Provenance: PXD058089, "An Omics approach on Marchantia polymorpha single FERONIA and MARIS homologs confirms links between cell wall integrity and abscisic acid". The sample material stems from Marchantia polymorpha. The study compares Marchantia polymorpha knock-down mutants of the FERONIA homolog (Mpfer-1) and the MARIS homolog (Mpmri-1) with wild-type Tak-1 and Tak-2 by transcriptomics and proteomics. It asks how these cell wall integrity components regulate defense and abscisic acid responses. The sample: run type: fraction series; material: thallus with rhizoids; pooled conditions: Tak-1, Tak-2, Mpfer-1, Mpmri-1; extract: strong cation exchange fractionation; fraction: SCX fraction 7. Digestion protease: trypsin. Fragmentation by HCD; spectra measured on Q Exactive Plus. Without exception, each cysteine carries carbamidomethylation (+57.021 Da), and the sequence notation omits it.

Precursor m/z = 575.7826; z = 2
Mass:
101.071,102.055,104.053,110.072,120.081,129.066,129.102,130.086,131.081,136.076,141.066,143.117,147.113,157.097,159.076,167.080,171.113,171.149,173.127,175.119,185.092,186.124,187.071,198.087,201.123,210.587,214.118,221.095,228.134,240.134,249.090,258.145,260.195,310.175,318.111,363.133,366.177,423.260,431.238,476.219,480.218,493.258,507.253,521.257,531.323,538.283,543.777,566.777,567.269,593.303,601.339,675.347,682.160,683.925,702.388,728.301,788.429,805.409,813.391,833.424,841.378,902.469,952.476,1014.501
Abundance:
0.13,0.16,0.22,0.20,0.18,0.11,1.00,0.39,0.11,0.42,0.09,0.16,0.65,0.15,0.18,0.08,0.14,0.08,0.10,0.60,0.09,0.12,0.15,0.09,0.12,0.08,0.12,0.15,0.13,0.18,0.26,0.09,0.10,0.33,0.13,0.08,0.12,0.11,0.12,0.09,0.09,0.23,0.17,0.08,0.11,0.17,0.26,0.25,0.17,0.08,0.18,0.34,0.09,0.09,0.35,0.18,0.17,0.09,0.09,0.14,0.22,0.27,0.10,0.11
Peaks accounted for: 147.113 y1 +K, 310.175 y2 +Y, 423.260 y3 +I, 538.283 y4 +D, 675.347 y5 +H, 788.429 y6 +L, 902.469 y7 +N, 249.090 b2 +M(+15.99)T, 363.133 b3 +N, 476.219 b4 +L, 728.301 b6 +HD, 841.378 b7 +I, 129.102 y1-H2O, 130.086 y1-NH3, 521.257 y4-NH3, 493.258 y8-H2O(2+), 185.092 b2-CH4SO, 221.095 a2, 813.391 a7, 566.777 prec-H2O(2+), 567.269 prec-NH3(2+), 228.134 internal NL, 366.177 internal LHD, 480.218 internal NLHD, 104.053 imm M, 110.072 imm H, 136.076 imm Y
Interpretation: M(+15.99)TNLHDIYK 99%
Molecular formula: C50H79N13O16S
Explained intensity: 55%
Bonds covered: 7 of 8
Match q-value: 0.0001
Protein match: non-specific serine/threonine protein kinase (AXG93_2752s1760, A0A176VUW8)
Residues: 323-331
Organism: Marchantia polymorpha
Measured neutral mass: 1149.551 Da